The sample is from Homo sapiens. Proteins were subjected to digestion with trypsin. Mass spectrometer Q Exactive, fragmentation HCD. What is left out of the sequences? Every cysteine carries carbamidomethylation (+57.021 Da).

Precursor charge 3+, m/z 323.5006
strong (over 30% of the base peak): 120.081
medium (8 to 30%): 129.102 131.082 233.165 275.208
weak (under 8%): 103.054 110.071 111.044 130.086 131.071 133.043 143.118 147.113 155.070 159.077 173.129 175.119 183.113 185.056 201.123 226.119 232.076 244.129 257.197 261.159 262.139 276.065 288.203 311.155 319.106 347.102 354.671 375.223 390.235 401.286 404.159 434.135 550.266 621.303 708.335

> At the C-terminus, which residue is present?
Lysine [K].

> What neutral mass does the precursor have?
With 1.00728 as the proton mass, (m/z − 1.00728) × 3 = 967.480 Da.

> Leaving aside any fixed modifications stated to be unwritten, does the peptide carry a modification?
Nope.

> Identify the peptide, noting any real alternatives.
{"FLSACDKK": "99%"}

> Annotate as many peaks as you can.
120.08 → F immonium
129.10 → y1-H2O+
130.09 → y1-NH3+
131.08 → int SA-CO
133.04 → C(cam) immonium
147.11 → y1+
159.08 → int SA
173.13 → int LS-CO
183.11 → int LS-H2O
201.12 → int LS
232.08 → int AC
233.17 → a2+
244.13 → int DK
257.20 → y2-H2O+
261.16 → b2+
275.21 → y2+
276.07 → int CD
311.16 → y5++
319.11 → int SAC
347.10 → int ACD
354.67 → y6++
390.24 → y3+
404.16 → int CDK
434.14 → int SACD
550.27 → y4+
621.30 → y5+
708.34 → y6+

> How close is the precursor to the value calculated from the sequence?
The calculated m/z is 323.5005, so the error is +0.3 ppm.

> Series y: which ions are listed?
y1, y2, y3, y4, y5 and y6.